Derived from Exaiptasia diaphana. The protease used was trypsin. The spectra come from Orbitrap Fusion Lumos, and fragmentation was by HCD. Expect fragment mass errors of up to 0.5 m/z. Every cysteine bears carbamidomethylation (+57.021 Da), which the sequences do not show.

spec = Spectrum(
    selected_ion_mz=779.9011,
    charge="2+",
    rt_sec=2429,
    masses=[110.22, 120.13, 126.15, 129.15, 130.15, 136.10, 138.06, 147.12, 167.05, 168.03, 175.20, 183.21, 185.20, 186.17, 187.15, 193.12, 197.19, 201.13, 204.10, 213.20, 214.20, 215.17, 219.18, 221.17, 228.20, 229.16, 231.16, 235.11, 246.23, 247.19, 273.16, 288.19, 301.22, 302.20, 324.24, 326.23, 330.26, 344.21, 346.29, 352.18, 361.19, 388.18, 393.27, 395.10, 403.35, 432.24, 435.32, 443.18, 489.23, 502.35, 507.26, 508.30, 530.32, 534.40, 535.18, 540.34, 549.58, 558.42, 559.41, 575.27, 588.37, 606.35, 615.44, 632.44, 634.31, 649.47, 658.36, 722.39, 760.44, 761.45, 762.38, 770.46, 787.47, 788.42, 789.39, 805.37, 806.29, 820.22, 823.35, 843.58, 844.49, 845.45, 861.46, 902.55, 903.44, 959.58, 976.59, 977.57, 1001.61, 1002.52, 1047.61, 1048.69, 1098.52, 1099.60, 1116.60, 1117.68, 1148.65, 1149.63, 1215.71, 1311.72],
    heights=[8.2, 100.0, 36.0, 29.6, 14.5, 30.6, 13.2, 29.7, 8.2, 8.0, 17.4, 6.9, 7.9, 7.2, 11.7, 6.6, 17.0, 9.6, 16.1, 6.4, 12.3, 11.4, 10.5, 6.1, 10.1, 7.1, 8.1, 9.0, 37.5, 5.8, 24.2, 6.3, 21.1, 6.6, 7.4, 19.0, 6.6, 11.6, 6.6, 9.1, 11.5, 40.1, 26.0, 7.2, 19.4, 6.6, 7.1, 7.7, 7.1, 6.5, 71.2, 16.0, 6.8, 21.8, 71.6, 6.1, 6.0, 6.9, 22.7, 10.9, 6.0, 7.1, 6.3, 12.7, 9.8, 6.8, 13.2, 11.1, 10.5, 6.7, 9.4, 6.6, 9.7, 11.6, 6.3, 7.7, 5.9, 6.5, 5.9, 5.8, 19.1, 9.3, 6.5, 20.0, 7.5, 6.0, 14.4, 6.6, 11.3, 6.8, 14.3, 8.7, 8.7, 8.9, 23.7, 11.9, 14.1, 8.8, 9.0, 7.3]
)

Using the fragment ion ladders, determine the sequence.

The neutral mass is 1557.788 Da for the 2+ precursor at m/z 779.9011.

y series | from C-terminus | start H2O + H+ (19.018):
y1 147.12: +128.10 = K/Q
y? 346.29: +199.17 = possibly A + K/Q (order not shown)
y? 403.35: +57.06 = G
y? 502.35: +99.00 = V
y? 559.41: +57.06 = G
y? 658.36: +98.95 = V
y? 787.47: +129.11 = E
y? 902.55: +115.08 = D
y? 1001.61: +99.06 = V
y? 1116.60: +114.99 = D
y? 1215.71: +99.11 = V
Subtract the last y ion from the whole peptide (MH+): 343.08 = a gap of unknown composition

b series from the N-terminal end, starting value H+ (1.007):
b2 215.17: +214.16 = possibly D + V, or L/I + T (order not shown)
b3 344.21: +129.04 = E
b5 558.42: +214.21 = possibly D + V, or L/I + T (order not shown)

Together the steps give {214.16}EVDVDEVGVG{199.17}(K/Q), with each open stretch written as its mass.

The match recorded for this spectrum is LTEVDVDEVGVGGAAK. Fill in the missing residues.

214.16 Da is LT, whose residues add up to 214.132.
199.17 Da is GAA, whose residues add up to 199.096.
Its calculated mass is 1557.789 Da, and the precursor gives 1557.788.

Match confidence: 0.99
Peak labels: y1 (147.12) | y4 (346.29) | y5 (403.35) | y6 (502.35) | y7 (559.41) | y8 (658.36) | y9 (787.47) | y10 (902.55) | y11 (1001.61) | y12 (1116.60) | y13 (1215.71) | b2 (215.17) | b3 (344.21) | b5 (558.42) | y1-18 (129.15) | y9-17 (770.46) | y12-17 (1099.60) | b2-18 (197.19) | b3-18 (326.23) | b5-18 (540.34) | a2 (187.15) | a5 (530.32) | y10+i (903.44) | y11+i (1002.52) | y12+i (1117.68)